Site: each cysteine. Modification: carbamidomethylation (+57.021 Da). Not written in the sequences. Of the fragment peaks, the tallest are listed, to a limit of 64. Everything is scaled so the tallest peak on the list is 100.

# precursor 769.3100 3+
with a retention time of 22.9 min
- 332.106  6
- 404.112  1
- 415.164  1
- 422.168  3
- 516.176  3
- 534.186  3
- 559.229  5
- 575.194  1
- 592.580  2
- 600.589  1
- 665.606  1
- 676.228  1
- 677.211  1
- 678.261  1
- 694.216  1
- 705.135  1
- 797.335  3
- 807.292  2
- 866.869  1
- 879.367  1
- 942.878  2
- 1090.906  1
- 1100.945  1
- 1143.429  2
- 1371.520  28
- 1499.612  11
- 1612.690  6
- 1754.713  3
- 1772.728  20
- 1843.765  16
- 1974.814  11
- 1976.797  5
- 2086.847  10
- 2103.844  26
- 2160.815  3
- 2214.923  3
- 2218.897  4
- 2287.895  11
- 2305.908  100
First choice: SDEMACLKPMEGCTHHCDK
Assignment confidence: 0.99
Alternative assignments: none found
Modifications: only the fixed ones; Cleavages seen: 12 of 18; Protein match: Low-density lipoprotein receptor-related protein 2 (LOC106585369, A0ABM3DW42); Neutral mass: 2304.908 Da
Marked peaks: 2305.908 -> parent, 1371.520 -> y11, 2103.844 -> y17, 1772.728 -> y14, 1843.765 -> y15, 1499.612 -> y12, 1974.814 -> y16, 332.106 -> b3, 1612.690 -> y13, 559.229 -> y4, 2218.897 -> y18, 422.168 -> y3, 516.176 -> b5-H2O, 1754.713 -> y14-H2O, 534.186 -> b5, 797.335 -> y6, 942.878 -> b16++, 807.292 -> b7, 1143.429 -> y9, 694.216 -> b6, 1100.945 -> y18-H2O++, 415.164 -> internal PMEG, 575.194 -> internal PMEGC

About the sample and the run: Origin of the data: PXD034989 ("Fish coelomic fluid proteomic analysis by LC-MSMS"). Cleaved with trypsin. Mass spectrometer: timsTOF Pro.